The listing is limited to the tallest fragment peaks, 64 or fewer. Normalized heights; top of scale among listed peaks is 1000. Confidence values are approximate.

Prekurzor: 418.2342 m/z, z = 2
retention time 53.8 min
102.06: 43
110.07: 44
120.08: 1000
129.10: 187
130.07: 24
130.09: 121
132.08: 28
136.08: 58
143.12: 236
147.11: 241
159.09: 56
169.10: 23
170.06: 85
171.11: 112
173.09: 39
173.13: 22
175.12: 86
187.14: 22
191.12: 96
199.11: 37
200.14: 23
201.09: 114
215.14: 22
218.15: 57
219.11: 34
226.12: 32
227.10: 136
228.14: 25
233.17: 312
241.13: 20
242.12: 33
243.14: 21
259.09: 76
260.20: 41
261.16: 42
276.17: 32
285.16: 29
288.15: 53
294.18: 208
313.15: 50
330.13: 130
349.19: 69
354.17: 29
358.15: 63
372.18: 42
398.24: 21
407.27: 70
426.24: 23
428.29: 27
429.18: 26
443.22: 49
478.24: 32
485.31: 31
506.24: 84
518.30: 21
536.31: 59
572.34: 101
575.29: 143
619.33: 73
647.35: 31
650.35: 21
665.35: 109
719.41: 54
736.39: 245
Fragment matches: {"y1 +K": 147.11, "y2 +F": 294.18, "y3 +L": 407.27, "y4 +E": 536.31, "y5 +E": 665.35, "y6 +A": 736.39, "b2 +VA": 171.11, "y1-H2O": 129.10, "y1-NH3": 130.09, "y4-H2O": 518.30, "y5-H2O": 647.35, "a2": 143.12, "int(AE-CO)": 173.09, "int(AE)": 201.09, "int(EL-CO)": 215.14, "int(EL)": 243.14, "int(EE)": 259.09, "int(AEE)": 330.13, "int(EEL-H2O)": 354.17, "int(EEL)": 372.18, "int(AEEL)": 443.22, "imm. E": 102.06, "imm. F": 120.08}
Leading candidate: VAEELFK
Confidence: very strong
Modified residues: none; Molecular formula: C39H62N8O12; Monoisotopic mass: 834.4487 Da; Precursor error: +6.1 ppm; Matched intensity: 59%; Backbone bonds with an ion: 6 of 6
Further peaks fit a co-eluting peptide: IFSGPALK (2+), giving y2 260.20, b2 261.16, y4 428.29, y5 485.31, y6 572.34, y7 719.41

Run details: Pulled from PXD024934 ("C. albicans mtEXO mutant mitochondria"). The biological material was derived from Candida albicans. Sample conditions: material: isolated mitochondria; extract: FASP trypsin digest. The enzyme used for digestion was trypsin. Mass spectrometer: LTQ Orbitrap Elite. Fragmentation method: HCD.